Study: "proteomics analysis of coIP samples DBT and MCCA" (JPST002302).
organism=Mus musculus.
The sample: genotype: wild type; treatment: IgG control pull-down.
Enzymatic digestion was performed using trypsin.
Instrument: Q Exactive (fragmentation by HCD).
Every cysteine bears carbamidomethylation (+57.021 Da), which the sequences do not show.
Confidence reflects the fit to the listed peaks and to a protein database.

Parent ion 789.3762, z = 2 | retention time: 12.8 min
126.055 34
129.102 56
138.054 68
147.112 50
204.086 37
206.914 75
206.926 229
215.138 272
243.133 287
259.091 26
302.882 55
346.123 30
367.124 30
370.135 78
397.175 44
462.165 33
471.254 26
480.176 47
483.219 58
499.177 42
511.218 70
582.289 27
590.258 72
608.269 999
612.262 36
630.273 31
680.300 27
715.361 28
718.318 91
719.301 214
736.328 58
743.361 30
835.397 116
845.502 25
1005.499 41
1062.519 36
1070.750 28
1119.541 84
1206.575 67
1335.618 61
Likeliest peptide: LEESGGGLVQPGGSM[Dioxidation]K
Conf.: 70%
Close rivals: IEESGGGLVQPGGSM[Dioxidation]K, 15%
The sequence fits with Ile and with Leu.
What each peak is (best match):
129.102 → y1-H2O
147.112 → y1
215.138 → a2
243.133 → b2
259.091 → int. EE
346.123 → int. EES
397.175 → y3
462.165 → int. PGGSM[Dioxidation]
511.218 → y5
590.258 → y6-H2O
608.269 → y6
612.262 → b7-H2O
630.273 → b7
715.361 → a8
718.318 → y7-H2O
719.301 → y7-NH3
736.328 → y7
743.361 → b8
835.397 → y8
1005.499 → y10
1062.519 → y11
1119.541 → y12
1206.575 → y13
1335.618 → y14